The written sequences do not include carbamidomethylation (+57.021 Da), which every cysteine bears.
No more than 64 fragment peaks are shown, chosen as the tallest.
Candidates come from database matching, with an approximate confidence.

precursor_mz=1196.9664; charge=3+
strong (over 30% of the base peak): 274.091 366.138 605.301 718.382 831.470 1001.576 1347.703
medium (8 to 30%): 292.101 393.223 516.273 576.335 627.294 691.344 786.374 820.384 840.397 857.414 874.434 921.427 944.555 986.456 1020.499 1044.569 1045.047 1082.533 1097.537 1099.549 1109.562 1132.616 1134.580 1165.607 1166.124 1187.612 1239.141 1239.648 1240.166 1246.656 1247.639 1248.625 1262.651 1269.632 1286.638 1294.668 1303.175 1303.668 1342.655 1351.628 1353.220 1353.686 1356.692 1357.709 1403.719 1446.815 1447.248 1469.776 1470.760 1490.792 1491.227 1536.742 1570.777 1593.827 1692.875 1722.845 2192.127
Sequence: LEVANMQAELVAKPSVSVEFVTNMGIIIPDFAR (0.99)
Modifications: none; Calculated mass: 3587.8732 Da; Backbone bonds with an ion: 16 of 32; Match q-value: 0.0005; Stretches of unproven order: L1-Q7, V11-A12, P14-E19, F20-V21, P29-D30, F31-R33
Peak assignments: 393.223 y3, 605.301 y5, 718.382 y6, 786.374 b7, 831.470 y7, 840.397 b8-NH3, 857.414 b8, 944.555 y8, 986.456 b9, 1001.576 y9, 1099.549 b10, 1132.616 y10, 1187.612 y22-NH3 2+, 1246.656 y11, 1269.632 b12, 1294.668 b24 2+, 1347.703 y12, 1357.709 y25-H2O 2+, 1593.827 y14, 2192.127 y20

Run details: The biological material was derived from Homo sapiens. Experimental condition: material: depleted plasma; treatment: adalimumab; clinical group: axial spondyloarthritis, non-responder. The digestion used trypsin. Measurements were performed with Q Exactive HF as the instrument.